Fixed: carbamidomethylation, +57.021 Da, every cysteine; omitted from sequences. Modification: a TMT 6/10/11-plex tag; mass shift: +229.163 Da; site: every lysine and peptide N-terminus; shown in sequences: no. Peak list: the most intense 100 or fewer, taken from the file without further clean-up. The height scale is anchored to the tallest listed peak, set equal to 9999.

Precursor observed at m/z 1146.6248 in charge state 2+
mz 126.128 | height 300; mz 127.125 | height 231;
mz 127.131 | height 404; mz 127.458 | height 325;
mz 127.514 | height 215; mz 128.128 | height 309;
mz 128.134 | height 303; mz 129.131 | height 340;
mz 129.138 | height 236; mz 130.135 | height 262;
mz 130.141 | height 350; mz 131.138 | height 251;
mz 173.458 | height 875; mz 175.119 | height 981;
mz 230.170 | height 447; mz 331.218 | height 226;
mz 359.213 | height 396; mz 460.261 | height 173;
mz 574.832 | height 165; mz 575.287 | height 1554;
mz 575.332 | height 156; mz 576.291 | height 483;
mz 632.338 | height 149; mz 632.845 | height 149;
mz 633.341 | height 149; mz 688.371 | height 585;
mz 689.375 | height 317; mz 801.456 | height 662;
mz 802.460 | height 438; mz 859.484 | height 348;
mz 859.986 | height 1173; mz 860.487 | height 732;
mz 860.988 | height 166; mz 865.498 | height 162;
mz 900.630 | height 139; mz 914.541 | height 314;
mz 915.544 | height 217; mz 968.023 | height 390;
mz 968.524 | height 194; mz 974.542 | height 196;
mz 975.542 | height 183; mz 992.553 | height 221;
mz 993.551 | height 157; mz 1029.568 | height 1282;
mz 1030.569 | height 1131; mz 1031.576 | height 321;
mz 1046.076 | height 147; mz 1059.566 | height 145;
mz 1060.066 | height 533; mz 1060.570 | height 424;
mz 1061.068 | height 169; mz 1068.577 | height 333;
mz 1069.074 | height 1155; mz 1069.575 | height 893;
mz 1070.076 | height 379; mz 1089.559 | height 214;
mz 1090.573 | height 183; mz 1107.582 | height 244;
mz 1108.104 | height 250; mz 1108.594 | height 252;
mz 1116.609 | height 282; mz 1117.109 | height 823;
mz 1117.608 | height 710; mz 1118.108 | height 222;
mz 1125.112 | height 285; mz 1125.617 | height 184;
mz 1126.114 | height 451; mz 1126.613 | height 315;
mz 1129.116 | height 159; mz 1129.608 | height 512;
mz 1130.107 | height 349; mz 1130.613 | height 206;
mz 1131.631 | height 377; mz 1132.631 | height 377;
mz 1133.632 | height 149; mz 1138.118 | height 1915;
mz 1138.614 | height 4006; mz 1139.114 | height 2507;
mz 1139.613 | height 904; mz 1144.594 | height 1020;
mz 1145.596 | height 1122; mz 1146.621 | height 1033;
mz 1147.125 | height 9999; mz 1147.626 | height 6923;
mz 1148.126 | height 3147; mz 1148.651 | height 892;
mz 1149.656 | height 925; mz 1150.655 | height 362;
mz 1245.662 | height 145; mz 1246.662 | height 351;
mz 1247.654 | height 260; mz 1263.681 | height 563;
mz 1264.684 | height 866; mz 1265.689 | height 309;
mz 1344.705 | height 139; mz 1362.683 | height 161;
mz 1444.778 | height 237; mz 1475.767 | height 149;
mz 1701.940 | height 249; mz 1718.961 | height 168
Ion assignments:
y1: 175.12
y2: 331.22
y10: 1148.65
y10²⁺: 574.83
y11: 1263.68
y11²⁺: 632.34
y15²⁺: 859.48
b1: 359.21
b2: 460.26
b3: 575.29
b4: 688.37
b5: 801.46
b6: 914.54
b7: 1029.57
b8: 1144.59
b10: 1344.71
b17²⁺: 1059.57
y10-NH3: 1131.63
y11-H2O: 1245.66
y11-NH3: 1246.66
precursor-NH3²⁺: 1138.12
precursor²⁺: 1146.62
cleaved tag: 230.17
reporter ion: 126.13
reporter ion: 127.13
reporter ion: 127.13
reporter ion: 128.13
reporter ion: 128.13
reporter ion: 129.13
reporter ion: 129.14
reporter ion: 130.14
reporter ion: 130.14
reporter ion: 131.14
y10²⁺ isotope: 575.33
b3 isotope: 576.29
y11²⁺ isotope: 632.85
y11²⁺ 2nd isotope: 633.34
b4 isotope: 689.38
b5 isotope: 802.46
b6 isotope: 915.54
b7 isotope: 1030.57
b7 2nd isotope: 1031.58
y10-NH3 isotope: 1132.63
y10-NH3 2nd isotope: 1133.63
precursor-NH3²⁺ isotope: 1138.61
precursor-NH3²⁺ 2nd isotope: 1139.11
precursor-NH3²⁺ 3rd isotope: 1139.61
b8 isotope: 1145.60
y10 isotope: 1149.66
y10 2nd isotope: 1150.66
y11-NH3 isotope: 1247.65
y11 isotope: 1264.68
y11 2nd isotope: 1265.69
Sequence: ETDLLLDDSLVSIFGNRR (firm)
Mods: only the fixed ones | Intensity explained: 47% | Bond coverage: 11 of 17 | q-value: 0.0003 | Taxon: Homo sapiens | Order not fixed by the main ion series: S9-L10, V11-N16

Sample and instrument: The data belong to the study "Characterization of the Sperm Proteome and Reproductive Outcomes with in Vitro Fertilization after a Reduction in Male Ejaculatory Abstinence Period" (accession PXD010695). organism=Homo sapiens. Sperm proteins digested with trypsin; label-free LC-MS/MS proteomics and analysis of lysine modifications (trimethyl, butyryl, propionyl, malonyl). Sample details: material: sperm from semen; clinical group: normal. Digest: trypsin. Instrument: Orbitrap Fusion; fragmentation: HCD.